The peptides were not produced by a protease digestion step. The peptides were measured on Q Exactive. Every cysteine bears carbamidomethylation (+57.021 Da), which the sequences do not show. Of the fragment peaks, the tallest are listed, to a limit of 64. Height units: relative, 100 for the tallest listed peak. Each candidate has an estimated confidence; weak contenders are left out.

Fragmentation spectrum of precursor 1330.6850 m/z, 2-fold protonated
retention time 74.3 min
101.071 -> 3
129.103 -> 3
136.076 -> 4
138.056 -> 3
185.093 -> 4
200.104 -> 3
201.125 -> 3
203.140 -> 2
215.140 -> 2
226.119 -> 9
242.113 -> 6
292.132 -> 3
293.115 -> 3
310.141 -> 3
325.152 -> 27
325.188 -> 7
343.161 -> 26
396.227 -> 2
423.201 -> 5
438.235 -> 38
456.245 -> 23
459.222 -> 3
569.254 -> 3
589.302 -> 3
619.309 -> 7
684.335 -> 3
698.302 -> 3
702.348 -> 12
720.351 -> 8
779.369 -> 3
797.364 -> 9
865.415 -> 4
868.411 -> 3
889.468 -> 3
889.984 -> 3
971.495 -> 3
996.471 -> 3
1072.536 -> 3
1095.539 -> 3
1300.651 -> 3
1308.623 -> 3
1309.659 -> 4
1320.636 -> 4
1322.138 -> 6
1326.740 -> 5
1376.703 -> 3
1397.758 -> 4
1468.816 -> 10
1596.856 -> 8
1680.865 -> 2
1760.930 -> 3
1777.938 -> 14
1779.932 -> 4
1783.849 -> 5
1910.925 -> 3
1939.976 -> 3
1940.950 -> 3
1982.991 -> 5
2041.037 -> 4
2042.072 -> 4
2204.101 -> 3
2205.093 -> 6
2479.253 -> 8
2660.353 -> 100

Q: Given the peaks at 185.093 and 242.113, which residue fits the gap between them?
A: gap=57.020; residue=glycine (G); residue mass=57.021

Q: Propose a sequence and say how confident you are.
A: [+42.0106]-AAGTLYTYPENWRAFKALIAAQY (secure)

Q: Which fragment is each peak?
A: imm. Q 101.071 | imm. Y 136.076 | b2+ 185.093 | int. AQ 200.104 | int. TL 215.140 | b3+ 242.113 | y2-NH3+ 293.115 | y2+ 310.141 | b4-H2O+ 325.152 | b4+ 343.161 | b5-H2O+ 438.235 | b5+ 456.245 | b6+ 619.309 | b7-H2O+ 702.348 | b7+ 720.351 | b8-H2O+ 865.415 | y15++ 889.468 | y14+ 1680.865 | y15-NH3+ 1760.930 | y15+ 1777.938 | b15+ 1783.849 | b17+ 1982.991 | y17+ 2042.072 | y18+ 2205.093 | b22+ 2479.253 | prec+ 2660.353

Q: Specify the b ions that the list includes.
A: b2, b3, b4, b5, b6, b7, b15, b17 and b22.

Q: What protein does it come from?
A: Elongation factor 1-gamma (Eef1g, Q9D8N0), residues 2 to 24.

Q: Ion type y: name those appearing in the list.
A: y2, y14, y15, y17 and y18.